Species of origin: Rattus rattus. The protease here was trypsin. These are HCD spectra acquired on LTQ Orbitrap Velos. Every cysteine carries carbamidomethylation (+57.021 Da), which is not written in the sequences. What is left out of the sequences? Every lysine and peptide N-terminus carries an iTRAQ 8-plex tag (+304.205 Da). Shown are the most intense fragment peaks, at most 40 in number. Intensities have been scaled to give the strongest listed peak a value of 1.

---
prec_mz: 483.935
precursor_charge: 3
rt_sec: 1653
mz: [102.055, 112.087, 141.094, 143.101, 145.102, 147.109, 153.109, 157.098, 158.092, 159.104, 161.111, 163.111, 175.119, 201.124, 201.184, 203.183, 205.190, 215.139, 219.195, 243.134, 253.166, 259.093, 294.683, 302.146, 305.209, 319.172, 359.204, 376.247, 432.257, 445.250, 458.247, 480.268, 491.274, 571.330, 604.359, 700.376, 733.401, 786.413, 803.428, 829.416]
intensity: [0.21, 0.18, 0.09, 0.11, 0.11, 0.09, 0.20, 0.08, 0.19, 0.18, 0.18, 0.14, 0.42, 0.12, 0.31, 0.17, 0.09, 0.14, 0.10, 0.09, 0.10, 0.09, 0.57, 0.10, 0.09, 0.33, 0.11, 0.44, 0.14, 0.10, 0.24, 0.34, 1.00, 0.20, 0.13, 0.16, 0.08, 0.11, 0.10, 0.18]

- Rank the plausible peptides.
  {"ADIEEIRSGR": "99%"}

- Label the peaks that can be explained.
  102.055  immonium E
112.087  immonium R-NH3
158.092  y1-NH3
175.119  y1
215.139  internal IE-CO
243.134  internal IE
259.093  internal EE
294.683  y5^2+
302.146  y3-NH3
305.209  cleaved tag
319.172  y3
359.204  y6^2+
376.247  b1
458.247  y4-NH3
480.268  y8^2+
491.274  b2
571.330  y5-NH3
604.359  b3
700.376  y6-NH3
733.401  b4
829.416  y7-NH3

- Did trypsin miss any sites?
  Missed after R7; count 1.

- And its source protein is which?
  Nucleobindin-2 (Nucb2, Q9JI85, Rattus norvegicus), residues 78 to 87.

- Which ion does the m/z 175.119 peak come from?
  It is y1 at m/z 175.119: the last residue (R), charge 1+.

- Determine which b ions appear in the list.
  b1, b2, b3 and b4.